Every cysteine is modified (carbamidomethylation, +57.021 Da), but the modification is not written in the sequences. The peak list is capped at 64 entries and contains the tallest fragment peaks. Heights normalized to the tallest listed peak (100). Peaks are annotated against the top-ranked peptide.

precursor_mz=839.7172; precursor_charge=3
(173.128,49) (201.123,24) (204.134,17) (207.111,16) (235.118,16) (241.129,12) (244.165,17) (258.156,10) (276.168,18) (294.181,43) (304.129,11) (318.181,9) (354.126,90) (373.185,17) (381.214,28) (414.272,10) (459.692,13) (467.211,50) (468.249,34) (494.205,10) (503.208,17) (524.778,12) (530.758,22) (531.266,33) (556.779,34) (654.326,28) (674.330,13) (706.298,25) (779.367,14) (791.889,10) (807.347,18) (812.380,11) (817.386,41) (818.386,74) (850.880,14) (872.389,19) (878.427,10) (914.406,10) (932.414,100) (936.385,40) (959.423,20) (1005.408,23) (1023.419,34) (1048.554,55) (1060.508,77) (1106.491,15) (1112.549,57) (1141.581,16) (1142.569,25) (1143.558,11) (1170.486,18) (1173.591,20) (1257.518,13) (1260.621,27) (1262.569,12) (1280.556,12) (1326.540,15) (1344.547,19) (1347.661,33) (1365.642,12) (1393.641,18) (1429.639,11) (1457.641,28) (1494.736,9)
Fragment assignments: 294.181 [y2] | 381.214 [y3] | 468.249 [y4] | 654.326 [y5] | 817.386 [y6] | 932.414 [y7] | 1060.508 [y8] | 530.758 [y8^2] | 1173.591 [y9] | 1260.621 [y10] | 1347.661 [y11] | 674.330 [y11^2] | 1494.736 [y12] | 258.156 [b2] | 373.185 [b3] | 706.298 [b5] | 807.347 [b6] | 936.385 [b7] | 1023.419 [b8] | 1170.486 [b9] | 1257.518 [b10] | 1344.547 [b11] | 1457.641 [b12] | 850.880 [b14^2] | 276.168 [y2-18] | 914.406 [y7-18] | 241.129 [b2-17] | 872.389 [b7-64] | 459.692 [b7-18^2] | 959.423 [b8-64] | 1005.408 [b8-18] | 503.208 [b8-18^2] | 1106.491 [b9-64] | 1280.556 [b11-64] | 1326.540 [b11-18] | 1393.641 [b12-64] | 1429.639 [a12] | 818.386 [p-64^3] | 173.128 [SL-28 internal] | 201.123 [SL internal]
Candidate sequences: {"TRDWM(ox)TESFSSLKDYWSSFK": "99%"}
Mods: oxidation on M5 | Explained intensity: 66% | Cleavages seen: 16 of 19 | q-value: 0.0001 | Neutral mass: 2516.130 Da | Stretches of unproven order: T1-R2, W4-M5, F19-K20

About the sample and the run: Protease: trypsin.